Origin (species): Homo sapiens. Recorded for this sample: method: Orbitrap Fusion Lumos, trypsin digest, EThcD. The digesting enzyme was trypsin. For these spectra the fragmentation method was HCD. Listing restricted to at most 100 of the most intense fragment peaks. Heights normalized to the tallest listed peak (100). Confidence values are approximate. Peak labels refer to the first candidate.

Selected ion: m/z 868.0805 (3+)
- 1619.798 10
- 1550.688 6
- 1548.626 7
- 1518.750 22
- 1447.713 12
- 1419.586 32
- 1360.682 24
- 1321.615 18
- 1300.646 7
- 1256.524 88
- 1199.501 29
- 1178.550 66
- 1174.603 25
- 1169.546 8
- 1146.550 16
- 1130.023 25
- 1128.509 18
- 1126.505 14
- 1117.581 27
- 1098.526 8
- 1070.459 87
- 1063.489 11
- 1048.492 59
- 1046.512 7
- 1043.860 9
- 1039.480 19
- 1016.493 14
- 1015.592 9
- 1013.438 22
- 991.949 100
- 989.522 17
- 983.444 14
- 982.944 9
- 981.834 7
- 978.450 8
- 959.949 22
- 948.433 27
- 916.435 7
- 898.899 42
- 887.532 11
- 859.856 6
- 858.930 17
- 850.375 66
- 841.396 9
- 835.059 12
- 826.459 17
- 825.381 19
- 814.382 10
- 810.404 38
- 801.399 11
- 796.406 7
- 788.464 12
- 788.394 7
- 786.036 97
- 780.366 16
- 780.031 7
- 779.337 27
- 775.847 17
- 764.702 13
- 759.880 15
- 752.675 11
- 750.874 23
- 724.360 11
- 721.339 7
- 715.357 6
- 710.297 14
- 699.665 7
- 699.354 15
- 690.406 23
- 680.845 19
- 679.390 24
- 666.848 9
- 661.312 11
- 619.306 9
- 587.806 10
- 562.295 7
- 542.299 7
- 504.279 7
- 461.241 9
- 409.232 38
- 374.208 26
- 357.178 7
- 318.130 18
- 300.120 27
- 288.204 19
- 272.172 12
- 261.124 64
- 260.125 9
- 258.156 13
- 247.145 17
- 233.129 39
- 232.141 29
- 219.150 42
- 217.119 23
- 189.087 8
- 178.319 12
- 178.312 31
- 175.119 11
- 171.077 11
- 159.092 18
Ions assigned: 175.119 y1, 232.141 y2, 562.295 y5, 699.354 y6, 814.382 y7, 1321.615 y12, 661.312 y12^2, 1550.688 y14, 775.847 y14^2, 825.381 y15^2, 898.899 y16^2, 948.433 y17^2, 991.949 y18^2, 1048.492 y19^2, 1130.023 y20^2, 1178.550 y21^2, 786.036 y21^3, 835.059 y22^3, 247.145 b2, 916.435 y17-CH4SO^2, 959.949 y18-CH4SO^2, 982.944 y18-H2O^2, 983.444 y18-NH3^2, 1016.493 y19-CH4SO^2, 1039.480 y19-H2O^2, 1146.550 y21-CH4SO^2, 1169.546 y21-H2O^2, 219.150 a2, 374.208 int. PYI, 461.241 int. PYIS
Sequence: VFPYISVM[Oxidation]VNN[Deamidated]GSLSYDHSKDGR, fairly high; or VFPYISVM[Oxidation]VN[Deamidated]NGSLSYDHSKDGR, very low
Localization is not certain.
Mods: oxidation on M8 and deamidation on N11
Formula: C114H172N30O38S
Monoisotopic mass: 2601.2170 Da
Error: +1.0 ppm
Explained intensity: 37%
Bonds covered: 15 of 22
Source protein: Vesicular integral-membrane protein VIP36 (LMAN2, Q12907)
Organism: Homo sapiens